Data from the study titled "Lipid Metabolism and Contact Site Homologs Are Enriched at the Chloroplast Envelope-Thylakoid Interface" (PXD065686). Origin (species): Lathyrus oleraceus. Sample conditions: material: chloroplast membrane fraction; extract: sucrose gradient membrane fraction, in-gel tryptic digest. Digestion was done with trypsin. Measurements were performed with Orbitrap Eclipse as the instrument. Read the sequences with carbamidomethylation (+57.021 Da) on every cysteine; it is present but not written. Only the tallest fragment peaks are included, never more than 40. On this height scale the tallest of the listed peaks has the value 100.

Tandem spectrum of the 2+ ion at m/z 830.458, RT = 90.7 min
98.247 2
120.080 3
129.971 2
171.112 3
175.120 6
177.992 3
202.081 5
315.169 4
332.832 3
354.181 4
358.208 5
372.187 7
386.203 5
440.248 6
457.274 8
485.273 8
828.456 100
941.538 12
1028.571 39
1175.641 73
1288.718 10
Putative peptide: VASNIFSIPLTNVER
Probability: 99%
Formula: C74H122N20O23
Theoretical neutral mass: 1658.8992 Da
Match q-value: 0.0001
Protein match: EF-hand domain-containing protein (KIW84_065015, A0A9D4WFK9)
Position in protein: 301-315
Taxon: Pisum sativum
Residues whose order the peaks leave open: V1-A2, S3-N4, P9-E14
Peak identities:
120.080 immonium F
171.112 b2
175.120 y1
202.081 SN internal
354.181 b4-H2O
372.187 b4
386.203 y3-NH3
457.274 a5
485.273 b5
828.456 y7
941.538 y8
1028.571 y9
1175.641 y10
1288.718 y11